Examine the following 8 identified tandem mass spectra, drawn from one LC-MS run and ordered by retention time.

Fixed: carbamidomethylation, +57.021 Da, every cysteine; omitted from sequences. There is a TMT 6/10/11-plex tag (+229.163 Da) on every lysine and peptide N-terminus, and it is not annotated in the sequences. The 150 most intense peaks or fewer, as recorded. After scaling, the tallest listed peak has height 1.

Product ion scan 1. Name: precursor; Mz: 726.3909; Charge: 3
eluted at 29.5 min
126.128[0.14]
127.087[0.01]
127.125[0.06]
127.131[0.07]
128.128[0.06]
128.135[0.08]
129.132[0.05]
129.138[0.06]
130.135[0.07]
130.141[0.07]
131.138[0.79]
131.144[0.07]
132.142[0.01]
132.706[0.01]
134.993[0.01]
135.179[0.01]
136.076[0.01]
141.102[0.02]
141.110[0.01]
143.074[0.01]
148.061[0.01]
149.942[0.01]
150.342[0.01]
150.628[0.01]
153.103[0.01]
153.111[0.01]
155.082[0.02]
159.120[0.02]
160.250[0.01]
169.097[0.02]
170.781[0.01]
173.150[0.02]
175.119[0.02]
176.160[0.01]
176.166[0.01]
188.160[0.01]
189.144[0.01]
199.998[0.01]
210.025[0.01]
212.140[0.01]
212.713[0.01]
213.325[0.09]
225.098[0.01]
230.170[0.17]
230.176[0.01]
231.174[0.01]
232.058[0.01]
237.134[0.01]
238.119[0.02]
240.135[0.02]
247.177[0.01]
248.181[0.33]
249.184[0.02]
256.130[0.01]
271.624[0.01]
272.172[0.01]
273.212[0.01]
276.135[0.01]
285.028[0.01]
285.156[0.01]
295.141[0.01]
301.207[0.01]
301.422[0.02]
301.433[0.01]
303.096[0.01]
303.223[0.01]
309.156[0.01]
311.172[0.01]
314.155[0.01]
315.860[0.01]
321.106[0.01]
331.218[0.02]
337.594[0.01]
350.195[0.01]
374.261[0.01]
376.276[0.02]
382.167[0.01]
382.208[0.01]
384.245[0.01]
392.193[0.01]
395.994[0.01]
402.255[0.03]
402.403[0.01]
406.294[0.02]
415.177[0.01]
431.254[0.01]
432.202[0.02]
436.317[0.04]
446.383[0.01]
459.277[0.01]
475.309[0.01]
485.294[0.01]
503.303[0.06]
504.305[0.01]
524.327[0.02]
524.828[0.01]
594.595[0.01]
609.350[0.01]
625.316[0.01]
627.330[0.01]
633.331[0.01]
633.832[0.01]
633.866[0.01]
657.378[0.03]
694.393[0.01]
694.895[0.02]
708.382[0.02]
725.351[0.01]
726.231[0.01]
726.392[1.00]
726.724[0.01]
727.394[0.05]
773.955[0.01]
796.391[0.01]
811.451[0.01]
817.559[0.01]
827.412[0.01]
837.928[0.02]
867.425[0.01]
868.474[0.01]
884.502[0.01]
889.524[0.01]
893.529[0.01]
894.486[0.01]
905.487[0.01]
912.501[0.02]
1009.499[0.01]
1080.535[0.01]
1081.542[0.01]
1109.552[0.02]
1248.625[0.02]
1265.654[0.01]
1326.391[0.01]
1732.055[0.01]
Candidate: TATPGPGTPAAAAAAGPRPCR (prob. 90%)
PTMs: only the fixed ones
Order taken from the database: P4-G5, P6-G7, P9-R18, P19-C20
Matched peaks:
175.119,y1
432.202,y3
1265.654,y13
633.331,y13^2
837.928,y18^2
331.218,b1
402.255,b2
503.303,b3
657.378,b5
811.451,b7
912.501,b8
415.177,y3-NH3
796.391,y7-NH3
867.425,y8-NH3
1009.499,y10-NH3
1080.535,y11-NH3
1248.625,y13-NH3
384.245,b2-H2O
485.294,b3-H2O
894.486,b8-H2O
303.223,a1
374.261,a2
475.309,a3
884.502,a8
238.119,int(TPG-H2O)
240.135,int(PAA)
256.130,int(TPG)
285.156,int(AAAA)
309.156,int(PGPG)
311.172,int(PAAA)
382.208,int(PAAAA)
230.170,cleaved tag
126.128,reporter
127.125,reporter
127.131,reporter
128.128,reporter
128.135,reporter
129.132,reporter
129.138,reporter
130.135,reporter
130.141,reporter
131.138,reporter
131.144,reporter
132.142,reporter M+1
231.174,cleaved tag M+1
504.305,b3 M+1
1081.542,y11-NH3 M+1

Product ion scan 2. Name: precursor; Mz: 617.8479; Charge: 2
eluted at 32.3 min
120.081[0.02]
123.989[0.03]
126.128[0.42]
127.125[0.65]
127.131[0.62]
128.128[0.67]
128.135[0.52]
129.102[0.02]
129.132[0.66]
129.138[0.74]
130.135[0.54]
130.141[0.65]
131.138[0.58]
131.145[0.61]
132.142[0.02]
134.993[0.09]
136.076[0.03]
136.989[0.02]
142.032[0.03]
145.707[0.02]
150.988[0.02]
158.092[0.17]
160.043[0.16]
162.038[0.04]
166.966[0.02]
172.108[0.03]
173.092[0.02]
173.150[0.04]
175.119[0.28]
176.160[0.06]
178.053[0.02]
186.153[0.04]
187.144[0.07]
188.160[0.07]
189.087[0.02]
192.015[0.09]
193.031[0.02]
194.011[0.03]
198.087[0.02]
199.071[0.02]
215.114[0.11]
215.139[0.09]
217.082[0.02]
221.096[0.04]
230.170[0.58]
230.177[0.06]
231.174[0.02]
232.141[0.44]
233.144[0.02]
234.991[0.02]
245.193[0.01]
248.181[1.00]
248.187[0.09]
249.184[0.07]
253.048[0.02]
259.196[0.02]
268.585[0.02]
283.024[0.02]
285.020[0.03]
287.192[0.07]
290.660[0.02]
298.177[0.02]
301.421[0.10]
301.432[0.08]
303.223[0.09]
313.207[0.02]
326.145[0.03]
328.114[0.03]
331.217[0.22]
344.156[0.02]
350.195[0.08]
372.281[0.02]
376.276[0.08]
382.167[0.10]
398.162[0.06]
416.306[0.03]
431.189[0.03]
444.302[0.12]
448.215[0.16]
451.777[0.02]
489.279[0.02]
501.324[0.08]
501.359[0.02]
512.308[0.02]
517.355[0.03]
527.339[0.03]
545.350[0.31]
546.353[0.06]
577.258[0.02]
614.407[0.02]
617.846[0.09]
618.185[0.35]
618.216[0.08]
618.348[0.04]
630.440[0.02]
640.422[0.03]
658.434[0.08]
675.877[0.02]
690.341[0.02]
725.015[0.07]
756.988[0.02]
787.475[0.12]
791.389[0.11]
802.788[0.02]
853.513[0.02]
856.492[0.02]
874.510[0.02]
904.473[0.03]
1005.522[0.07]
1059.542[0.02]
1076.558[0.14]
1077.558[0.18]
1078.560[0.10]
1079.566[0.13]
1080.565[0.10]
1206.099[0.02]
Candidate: TITIESEGR (prob. 99%)
PTMs: only the fixed ones
Order taken from the database: none
Matched peaks:
175.119,y1
232.141,y2
448.215,y4
577.258,y5
690.341,y6
791.389,y7
904.473,y8
331.217,b1
444.302,b2
545.350,b3
658.434,b4
787.475,b5
874.510,b6
158.092,y1-NH3
215.114,y2-NH3
344.156,y3-NH3
431.189,y4-NH3
527.339,b3-H2O
640.422,b4-H2O
856.492,b6-H2O
303.223,a1
416.306,a2
517.355,a3
630.440,a4
617.846,p^2
230.170,cleaved tag
126.128,reporter
127.125,reporter
127.131,reporter
128.128,reporter
128.135,reporter
129.132,reporter
129.138,reporter
130.135,reporter
130.141,reporter
131.138,reporter
131.145,reporter
132.142,reporter M+1
231.174,cleaved tag M+1
233.144,y2 M+1
546.353,b3 M+1
618.348,p^2 M+1

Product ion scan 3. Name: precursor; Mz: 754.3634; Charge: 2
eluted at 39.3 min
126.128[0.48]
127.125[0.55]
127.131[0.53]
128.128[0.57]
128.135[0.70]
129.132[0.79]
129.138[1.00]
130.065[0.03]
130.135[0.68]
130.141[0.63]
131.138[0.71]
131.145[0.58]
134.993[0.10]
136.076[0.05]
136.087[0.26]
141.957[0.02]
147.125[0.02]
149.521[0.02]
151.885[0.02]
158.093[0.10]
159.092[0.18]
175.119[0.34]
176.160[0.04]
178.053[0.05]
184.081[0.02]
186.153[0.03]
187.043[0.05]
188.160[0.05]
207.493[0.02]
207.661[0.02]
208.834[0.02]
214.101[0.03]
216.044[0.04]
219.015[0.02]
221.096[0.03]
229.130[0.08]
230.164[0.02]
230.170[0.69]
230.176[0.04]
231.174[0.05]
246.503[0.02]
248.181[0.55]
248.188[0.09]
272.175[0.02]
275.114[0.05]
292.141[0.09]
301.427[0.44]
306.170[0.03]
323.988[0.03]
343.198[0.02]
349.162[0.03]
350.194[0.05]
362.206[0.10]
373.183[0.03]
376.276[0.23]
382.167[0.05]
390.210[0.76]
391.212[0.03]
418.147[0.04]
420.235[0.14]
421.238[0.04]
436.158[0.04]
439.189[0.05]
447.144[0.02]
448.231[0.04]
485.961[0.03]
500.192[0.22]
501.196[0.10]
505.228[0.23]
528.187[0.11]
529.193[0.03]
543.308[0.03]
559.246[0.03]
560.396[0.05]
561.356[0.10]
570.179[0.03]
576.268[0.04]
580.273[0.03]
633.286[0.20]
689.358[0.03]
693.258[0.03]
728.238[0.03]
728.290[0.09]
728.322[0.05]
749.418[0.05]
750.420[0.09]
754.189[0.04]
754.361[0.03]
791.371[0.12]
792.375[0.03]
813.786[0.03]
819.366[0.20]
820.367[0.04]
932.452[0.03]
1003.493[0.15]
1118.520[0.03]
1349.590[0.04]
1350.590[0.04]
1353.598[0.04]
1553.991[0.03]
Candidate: CDAGWLADGSAR (prob. 99%)
PTMs: only the fixed ones
Order taken from the database: C1-D2, G9-A11
Matched peaks:
175.119,y1
390.210,y4
689.358,y7
505.228,b2
576.268,b3
633.286,b4
819.366,b5
932.452,b6
1003.493,b7
1118.520,b8
158.093,y1-NH3
229.130,y2-NH3
373.183,y4-NH3
559.246,y6-NH3
362.206,a1
791.371,a5
754.361,p^2
159.092,immonium W
230.170,cleaved tag
126.128,reporter
127.125,reporter
127.131,reporter
128.128,reporter
128.135,reporter
129.132,reporter
129.138,reporter
130.135,reporter
130.141,reporter
131.138,reporter
131.145,reporter
231.174,cleaved tag M+1
391.212,y4 M+1
792.375,a5 M+1
820.367,b5 M+1

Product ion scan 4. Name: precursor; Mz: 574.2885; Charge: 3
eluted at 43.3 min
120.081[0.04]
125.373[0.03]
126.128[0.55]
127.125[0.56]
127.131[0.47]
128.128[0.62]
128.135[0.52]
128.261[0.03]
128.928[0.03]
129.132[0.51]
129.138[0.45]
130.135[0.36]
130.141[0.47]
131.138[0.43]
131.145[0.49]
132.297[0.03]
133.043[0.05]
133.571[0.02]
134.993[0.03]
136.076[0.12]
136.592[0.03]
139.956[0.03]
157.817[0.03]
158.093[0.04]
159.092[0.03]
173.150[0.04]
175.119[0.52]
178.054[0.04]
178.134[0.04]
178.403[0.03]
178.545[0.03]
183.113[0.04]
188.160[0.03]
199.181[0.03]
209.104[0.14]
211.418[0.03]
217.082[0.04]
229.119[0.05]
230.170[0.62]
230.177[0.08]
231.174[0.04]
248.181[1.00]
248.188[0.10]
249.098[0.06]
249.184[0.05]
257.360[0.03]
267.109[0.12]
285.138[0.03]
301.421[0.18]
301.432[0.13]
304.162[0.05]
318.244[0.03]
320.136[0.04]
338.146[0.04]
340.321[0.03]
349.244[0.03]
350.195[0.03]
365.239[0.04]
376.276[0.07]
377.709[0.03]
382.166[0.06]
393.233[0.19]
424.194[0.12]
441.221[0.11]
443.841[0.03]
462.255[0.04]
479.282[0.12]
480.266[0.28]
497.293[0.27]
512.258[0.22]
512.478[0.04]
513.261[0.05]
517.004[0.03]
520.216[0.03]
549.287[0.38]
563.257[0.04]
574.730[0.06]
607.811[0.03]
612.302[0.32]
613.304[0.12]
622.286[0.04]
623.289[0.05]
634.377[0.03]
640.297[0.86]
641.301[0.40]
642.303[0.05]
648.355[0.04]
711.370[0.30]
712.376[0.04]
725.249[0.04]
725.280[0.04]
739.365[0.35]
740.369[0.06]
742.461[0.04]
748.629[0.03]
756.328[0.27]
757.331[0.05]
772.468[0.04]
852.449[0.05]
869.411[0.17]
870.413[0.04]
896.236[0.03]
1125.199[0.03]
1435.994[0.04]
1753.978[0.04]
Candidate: YSCVILDEAHER (prob. 99%)
PTMs: only the fixed ones
Order taken from the database: D7-E8
Matched peaks:
175.119,y1
304.162,y2
441.221,y3
512.258,y4
756.328,y6
869.411,y7
393.233,b1
480.266,b2
640.297,b3
739.365,b4
852.449,b5
158.093,y1-NH3
424.194,y3-NH3
623.289,y5-H2O
462.255,b2-H2O
622.286,b3-H2O
365.239,a1
612.302,a3
711.370,a4
209.104,int(AH)
229.119,int(LD)
249.098,int(HE-H2O)
267.109,int(HE)
320.136,int(EAH-H2O)
338.146,int(EAH)
133.043,immonium C(cam)
136.076,immonium Y
230.170,cleaved tag
126.128,reporter
127.125,reporter
127.131,reporter
128.128,reporter
128.135,reporter
129.132,reporter
129.138,reporter
130.135,reporter
130.141,reporter
131.138,reporter
131.145,reporter
231.174,cleaved tag M+1
513.261,y4 M+1
613.304,a3 M+1
641.301,b3 M+1
642.303,b3 M+2
712.376,a4 M+1
740.369,b4 M+1
757.331,y6 M+1
870.413,y7 M+1

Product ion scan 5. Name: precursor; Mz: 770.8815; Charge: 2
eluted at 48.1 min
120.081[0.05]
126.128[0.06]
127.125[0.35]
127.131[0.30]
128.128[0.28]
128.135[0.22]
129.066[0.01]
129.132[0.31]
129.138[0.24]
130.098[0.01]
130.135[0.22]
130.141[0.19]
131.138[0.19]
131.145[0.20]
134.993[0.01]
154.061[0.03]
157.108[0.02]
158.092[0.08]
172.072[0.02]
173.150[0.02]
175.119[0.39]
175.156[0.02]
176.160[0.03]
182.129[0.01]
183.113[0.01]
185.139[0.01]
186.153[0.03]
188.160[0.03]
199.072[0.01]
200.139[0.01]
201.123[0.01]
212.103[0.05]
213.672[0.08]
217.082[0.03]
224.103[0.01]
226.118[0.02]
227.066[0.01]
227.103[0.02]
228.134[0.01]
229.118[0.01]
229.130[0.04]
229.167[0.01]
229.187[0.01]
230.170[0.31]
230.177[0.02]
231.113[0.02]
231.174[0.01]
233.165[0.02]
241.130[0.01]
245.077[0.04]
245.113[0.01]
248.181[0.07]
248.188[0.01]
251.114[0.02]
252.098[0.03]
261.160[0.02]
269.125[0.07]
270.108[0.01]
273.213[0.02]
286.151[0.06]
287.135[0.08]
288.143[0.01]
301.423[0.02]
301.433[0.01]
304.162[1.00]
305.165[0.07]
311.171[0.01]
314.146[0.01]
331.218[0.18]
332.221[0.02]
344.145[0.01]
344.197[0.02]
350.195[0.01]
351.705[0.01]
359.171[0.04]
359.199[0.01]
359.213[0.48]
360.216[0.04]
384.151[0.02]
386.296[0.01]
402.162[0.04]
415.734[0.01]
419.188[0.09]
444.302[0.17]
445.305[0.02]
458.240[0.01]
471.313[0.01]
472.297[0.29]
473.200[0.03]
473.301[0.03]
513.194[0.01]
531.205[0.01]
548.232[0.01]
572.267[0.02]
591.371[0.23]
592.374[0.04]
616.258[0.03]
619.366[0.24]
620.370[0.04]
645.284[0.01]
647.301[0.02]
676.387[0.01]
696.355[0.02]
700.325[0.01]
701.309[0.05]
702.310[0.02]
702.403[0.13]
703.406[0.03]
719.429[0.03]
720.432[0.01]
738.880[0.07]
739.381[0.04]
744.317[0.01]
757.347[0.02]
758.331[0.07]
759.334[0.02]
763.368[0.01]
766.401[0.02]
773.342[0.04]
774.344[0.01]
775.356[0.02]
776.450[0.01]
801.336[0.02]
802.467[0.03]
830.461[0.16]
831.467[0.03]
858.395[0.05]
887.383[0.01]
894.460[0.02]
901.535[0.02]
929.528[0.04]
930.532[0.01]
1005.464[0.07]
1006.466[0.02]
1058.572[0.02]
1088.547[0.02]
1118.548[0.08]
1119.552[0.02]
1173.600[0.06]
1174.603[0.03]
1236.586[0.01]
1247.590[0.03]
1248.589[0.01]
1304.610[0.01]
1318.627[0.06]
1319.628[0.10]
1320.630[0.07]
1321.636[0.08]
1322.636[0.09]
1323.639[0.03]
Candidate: EIFM(+15.99)QVEDER (prob. 99%)
PTMs: oxidation on M4
Order taken from the database: none
Matched peaks:
175.119,y1
304.162,y2
419.188,y3
548.232,y4
647.301,y5
775.356,y6
359.213,b1
472.297,b2
619.366,b3
766.401,b4
894.460,b5
157.108,y1-H2O
158.092,y1-NH3
286.151,y2-H2O
287.135,y2-NH3
402.162,y3-NH3
531.205,y4-NH3
757.347,y6-H2O
758.331,y6-NH3
858.395,y7-CH4SO
1005.464,y8-CH4SO
1118.548,y9-CH4SO
702.403,b4-CH4SO
830.461,b5-CH4SO
929.528,b6-CH4SO
1058.572,b7-CH4SO
1173.600,b8-CH4SO
331.218,a1
444.302,a2
591.371,a3
738.880,p-CH4SO^2
200.139,int(QV-CO)
201.123,int(VE-CO)
217.082,int(ED-CO)
227.066,int(ED-H2O)
228.134,int(QV)
229.118,int(VE)
233.165,int(IF-CO)
245.077,int(ED)
261.160,int(IF)
344.145,int(VED)
120.081,immonium F
230.170,cleaved tag
126.128,reporter
127.125,reporter
127.131,reporter
128.128,reporter
128.135,reporter
129.132,reporter
129.138,reporter
130.135,reporter
130.141,reporter
131.138,reporter
131.145,reporter
231.174,cleaved tag M+1
305.165,y2 M+1
332.221,a1 M+1
360.216,b1 M+1
445.305,a2 M+1
473.301,b2 M+1
592.374,a3 M+1
620.370,b3 M+1
703.406,b4-CH4SO M+1
739.381,p-CH4SO^2 M+1
759.334,y6-NH3 M+1
831.467,b5-CH4SO M+1
930.532,b6-CH4SO M+1
1006.466,y8-CH4SO M+1
1119.552,y9-CH4SO M+1
1174.603,b8-CH4SO M+1

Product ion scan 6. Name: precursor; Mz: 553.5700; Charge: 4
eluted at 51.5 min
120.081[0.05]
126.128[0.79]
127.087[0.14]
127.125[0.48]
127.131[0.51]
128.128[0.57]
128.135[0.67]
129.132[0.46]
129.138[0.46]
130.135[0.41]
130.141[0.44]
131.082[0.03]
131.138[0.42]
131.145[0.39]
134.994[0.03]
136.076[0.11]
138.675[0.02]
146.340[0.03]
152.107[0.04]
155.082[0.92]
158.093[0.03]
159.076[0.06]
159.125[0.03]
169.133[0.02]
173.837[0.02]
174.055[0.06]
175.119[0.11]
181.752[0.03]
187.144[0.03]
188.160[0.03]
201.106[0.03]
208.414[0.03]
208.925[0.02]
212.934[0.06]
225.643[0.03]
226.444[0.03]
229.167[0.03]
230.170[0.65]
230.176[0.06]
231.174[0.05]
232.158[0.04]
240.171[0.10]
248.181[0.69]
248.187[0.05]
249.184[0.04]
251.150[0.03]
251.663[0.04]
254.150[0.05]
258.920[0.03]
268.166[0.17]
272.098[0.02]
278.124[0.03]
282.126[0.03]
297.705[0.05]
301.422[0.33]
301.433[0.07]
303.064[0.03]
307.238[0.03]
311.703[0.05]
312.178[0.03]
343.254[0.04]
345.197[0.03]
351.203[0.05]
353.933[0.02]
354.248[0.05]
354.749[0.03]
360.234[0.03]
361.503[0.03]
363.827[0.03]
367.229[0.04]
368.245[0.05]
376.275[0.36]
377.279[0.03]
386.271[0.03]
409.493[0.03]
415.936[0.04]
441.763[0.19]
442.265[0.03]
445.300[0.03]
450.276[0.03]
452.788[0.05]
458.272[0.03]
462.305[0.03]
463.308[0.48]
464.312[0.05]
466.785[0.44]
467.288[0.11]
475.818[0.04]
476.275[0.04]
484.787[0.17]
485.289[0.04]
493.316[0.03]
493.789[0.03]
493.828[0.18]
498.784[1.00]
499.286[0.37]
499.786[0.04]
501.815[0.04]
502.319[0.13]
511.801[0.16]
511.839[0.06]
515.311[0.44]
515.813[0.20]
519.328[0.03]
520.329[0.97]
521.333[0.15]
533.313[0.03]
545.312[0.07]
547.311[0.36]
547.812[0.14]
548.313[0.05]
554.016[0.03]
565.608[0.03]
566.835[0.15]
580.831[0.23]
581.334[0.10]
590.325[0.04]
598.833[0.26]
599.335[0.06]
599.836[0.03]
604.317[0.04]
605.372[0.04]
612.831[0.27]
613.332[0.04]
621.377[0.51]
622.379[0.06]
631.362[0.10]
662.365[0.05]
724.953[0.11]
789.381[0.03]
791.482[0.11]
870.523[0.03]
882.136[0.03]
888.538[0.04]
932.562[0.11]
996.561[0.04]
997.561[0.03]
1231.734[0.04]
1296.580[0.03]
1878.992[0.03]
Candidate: RVHLM(+15.99)NPMVPGLTGSK (prob. 99%)
PTMs: oxidation on M5
Order taken from the database: V2-H3, G11-L12
Matched peaks:
376.275,y1
463.308,y2
232.158,y2^2
520.329,y3
621.377,y4
791.482,y6
888.538,y7
386.271,b1
311.703,b3^2
368.245,b4^2
441.763,b5^2
996.561,b6
498.784,b6^2
547.311,b7^2
612.831,b8^2
662.365,b9^2
445.300,y2-H2O
502.319,y3-H2O
251.663,y3-H2O^2
870.523,y7-H2O
605.372,b3-NH3
932.562,b6-CH4SO
604.317,b8-NH3^2
254.150,int(VPG)
268.166,int(PGL)
230.170,cleaved tag
126.128,reporter
127.125,reporter
127.131,reporter
128.128,reporter
128.135,reporter
129.132,reporter
129.138,reporter
130.135,reporter
130.141,reporter
131.138,reporter
131.145,reporter
231.174,cleaved tag M+1
377.279,y1 M+1
442.265,b5^2 M+1
464.312,y2 M+1
499.286,b6^2 M+1
499.786,b6^2 M+2
521.333,y3 M+1
547.812,b7^2 M+1
548.313,b7^2 M+2
613.332,b8^2 M+1
622.379,y4 M+1
997.561,b6 M+1

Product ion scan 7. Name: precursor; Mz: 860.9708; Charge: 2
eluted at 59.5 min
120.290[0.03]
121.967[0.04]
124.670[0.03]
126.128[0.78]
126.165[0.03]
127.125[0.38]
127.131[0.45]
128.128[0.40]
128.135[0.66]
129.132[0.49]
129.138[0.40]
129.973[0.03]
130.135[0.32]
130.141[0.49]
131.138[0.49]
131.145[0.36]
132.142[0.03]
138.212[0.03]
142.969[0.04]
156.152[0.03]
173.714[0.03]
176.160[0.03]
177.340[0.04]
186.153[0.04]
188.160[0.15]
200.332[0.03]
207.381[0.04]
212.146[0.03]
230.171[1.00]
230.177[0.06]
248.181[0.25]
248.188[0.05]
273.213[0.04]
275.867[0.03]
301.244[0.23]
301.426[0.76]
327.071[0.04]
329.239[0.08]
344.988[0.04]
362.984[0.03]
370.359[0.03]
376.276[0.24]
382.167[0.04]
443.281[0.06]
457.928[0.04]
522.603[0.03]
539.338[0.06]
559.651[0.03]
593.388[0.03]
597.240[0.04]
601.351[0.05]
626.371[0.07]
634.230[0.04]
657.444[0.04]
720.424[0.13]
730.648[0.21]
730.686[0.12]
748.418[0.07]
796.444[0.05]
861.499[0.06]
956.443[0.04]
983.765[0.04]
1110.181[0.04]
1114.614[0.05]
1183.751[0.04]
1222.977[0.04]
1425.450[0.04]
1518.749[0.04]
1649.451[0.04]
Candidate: VNTGFLM(+15.99)SSYK (prob. 99%)
PTMs: oxidation on M7
Order taken from the database: T3-G4, L6-S8
Matched peaks:
376.276,y1
539.338,y2
626.371,y3
329.239,b1
443.281,b2
601.351,b4
748.418,b5
796.444,y5-CH4SO
301.244,a1
720.424,a5
230.171,cleaved tag
126.128,reporter
127.125,reporter
127.131,reporter
128.128,reporter
128.135,reporter
129.132,reporter
129.138,reporter
130.135,reporter
130.141,reporter
131.138,reporter
131.145,reporter
132.142,reporter M+1

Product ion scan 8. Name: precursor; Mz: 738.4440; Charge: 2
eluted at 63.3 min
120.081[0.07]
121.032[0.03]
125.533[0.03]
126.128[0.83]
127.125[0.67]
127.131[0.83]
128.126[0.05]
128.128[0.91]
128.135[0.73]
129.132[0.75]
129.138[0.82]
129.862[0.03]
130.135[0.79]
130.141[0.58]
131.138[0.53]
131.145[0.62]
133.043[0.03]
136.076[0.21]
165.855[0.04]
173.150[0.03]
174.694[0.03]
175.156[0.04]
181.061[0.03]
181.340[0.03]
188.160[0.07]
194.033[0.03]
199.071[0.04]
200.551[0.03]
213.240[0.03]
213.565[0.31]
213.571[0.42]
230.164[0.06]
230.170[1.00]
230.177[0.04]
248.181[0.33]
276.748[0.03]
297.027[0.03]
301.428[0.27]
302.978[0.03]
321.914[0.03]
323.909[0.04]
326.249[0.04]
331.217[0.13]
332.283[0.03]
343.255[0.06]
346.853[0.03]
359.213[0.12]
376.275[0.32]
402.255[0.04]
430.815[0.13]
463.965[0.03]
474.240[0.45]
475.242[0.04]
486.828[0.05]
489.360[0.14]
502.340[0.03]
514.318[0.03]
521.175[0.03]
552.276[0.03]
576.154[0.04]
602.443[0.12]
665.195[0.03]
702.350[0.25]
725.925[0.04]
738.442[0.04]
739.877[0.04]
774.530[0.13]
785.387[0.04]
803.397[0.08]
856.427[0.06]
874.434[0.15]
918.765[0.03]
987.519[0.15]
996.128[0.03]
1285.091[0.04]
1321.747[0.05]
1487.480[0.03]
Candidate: EDIDTALLK (prob. 99%)
PTMs: only the fixed ones
Order taken from the database: I3-D4
Matched peaks:
376.275,y1
489.360,y2
602.443,y3
774.530,y5
359.213,b1
474.240,b2
702.350,b4
803.397,b5
874.434,b6
987.519,b7
785.387,b5-H2O
856.427,b6-H2O
331.217,a1
738.442,p^2
230.170,cleaved tag
126.128,reporter
127.125,reporter
127.131,reporter
128.126,reporter
128.128,reporter
128.135,reporter
129.132,reporter
129.138,reporter
130.135,reporter
130.141,reporter
131.138,reporter
131.145,reporter
475.242,b2 M+1

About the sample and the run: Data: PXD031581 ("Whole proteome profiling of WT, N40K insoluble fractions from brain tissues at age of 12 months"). The sample under study is from Mus musculus. Sample conditions: run type: fraction series; material: hippocampus; time: 12 months of age; extract: RIPA-insoluble fraction (8 M urea, 2% SDS); tmt mix: wild type and N40K transgenic; fraction: 34. Proteolysis: trypsin. Instrument: Q Exactive HF; fragmentation: HCD.